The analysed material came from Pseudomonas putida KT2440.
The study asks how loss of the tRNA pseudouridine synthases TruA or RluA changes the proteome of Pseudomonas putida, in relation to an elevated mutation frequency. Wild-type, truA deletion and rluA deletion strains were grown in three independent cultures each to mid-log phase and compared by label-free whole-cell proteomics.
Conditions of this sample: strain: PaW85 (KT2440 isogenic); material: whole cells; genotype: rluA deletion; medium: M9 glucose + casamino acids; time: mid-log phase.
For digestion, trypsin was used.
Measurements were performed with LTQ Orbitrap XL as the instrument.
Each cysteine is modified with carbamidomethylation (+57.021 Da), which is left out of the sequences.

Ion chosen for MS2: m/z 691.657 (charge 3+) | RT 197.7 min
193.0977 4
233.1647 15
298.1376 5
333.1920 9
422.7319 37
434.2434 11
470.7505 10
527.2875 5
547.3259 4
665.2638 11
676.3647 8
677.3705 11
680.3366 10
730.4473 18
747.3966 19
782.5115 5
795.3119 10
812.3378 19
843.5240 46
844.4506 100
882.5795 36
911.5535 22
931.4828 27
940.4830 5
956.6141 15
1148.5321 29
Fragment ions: [(333.19, "y2 +WK"), (434.24, "y3 +T"), (547.33, "y4 +L"), (676.36, "y5 +E"), (747.40, "y6 +A"), (844.45, "y7 +P"), (422.73, "y7²⁺"), (931.48, "y8 +S"), (1148.53, "y10 +GC"), (665.26, "b6"), (812.34, "b7 +F"), (795.31, "b7-NH3"), (298.14, "internal PAE")]
Shortlist: {"FTNACAFLGCSPAELTWK": 0.99}
Mods: only the fixed ones; Elemental formula: C93H137N23O27S2; Bonds covered: 10 of 17; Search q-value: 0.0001; Protein match: L-threonine aldolase (ltaE, Q88R13); Location: 178-195; Taxon: Pseudomonas putida